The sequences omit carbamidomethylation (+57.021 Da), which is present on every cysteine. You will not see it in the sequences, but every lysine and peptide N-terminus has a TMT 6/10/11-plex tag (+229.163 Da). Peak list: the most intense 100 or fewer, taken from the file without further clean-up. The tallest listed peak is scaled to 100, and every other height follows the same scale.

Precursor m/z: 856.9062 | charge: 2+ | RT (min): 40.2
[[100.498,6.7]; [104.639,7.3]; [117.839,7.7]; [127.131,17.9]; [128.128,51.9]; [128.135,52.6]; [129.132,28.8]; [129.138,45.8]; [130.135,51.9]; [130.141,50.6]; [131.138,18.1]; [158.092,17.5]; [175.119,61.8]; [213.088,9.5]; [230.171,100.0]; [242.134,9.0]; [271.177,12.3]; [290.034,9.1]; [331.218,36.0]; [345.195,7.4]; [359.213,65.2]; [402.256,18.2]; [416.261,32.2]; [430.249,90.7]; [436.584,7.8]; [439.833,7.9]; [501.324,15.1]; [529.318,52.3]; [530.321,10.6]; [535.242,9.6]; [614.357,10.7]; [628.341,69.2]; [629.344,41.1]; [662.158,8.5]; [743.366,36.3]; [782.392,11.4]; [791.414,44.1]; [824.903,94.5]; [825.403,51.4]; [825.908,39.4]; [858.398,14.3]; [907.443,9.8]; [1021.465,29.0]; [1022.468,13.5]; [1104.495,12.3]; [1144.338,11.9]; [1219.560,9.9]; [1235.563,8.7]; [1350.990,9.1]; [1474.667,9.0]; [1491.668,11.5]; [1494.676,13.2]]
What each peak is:
175.119: y1
416.261: y3
359.213: b1
430.249: b2
529.318: b3
791.414: b5
1021.465: b7
158.092: y1-NH3
271.177: y2-NH3
628.341: y5-CH4SO
743.366: y6-CH4SO
858.398: y7-CH4SO
1219.560: y10-CH4SO
331.218: a1
402.256: a2
501.324: a3
824.903: prec-CH4SO^2
230.171: tag ion
127.131: reporter ion
128.128: reporter ion
128.135: reporter ion
129.132: reporter ion
129.138: reporter ion
130.135: reporter ion
130.141: reporter ion
131.138: reporter ion
530.321: b3 M+1
629.344: y5-CH4SO M+1
825.403: prec-CH4SO^2 M+1
825.908: prec-CH4SO^2 M+2
1022.468: b7 M+1
Proposed peptide: EAVFDDDM(+15.99)EQLR
ID confidence: confident, 99%
Mods: oxidation on M8 | Elemental formula: C69[13C]4H114N17[15N]O27S | Monoisotopic mass: 1711.7926 Da | Matched intensity: 87% | Backbone bonds with an ion: 7 of 11 | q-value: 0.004 | Neutral mass: 1711.798 Da | Stretches of unproven order: F4-D5, M8-E9, Q10-L11

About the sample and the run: Material from Mus musculus was analysed. Sample conditions: strain: C57BL/6 background; material: tibialis anterior muscle; health: mixed: healthy and Duchenne muscular dystrophy models; time: 16 weeks of age; multiplexed genotypes: wild type, mdx, mdx52 (3 mice each); fraction: IEF fraction 01. Digestion enzyme: trypsin. The mass spectrometer used was Q Exactive, with HCD as the fragmentation method.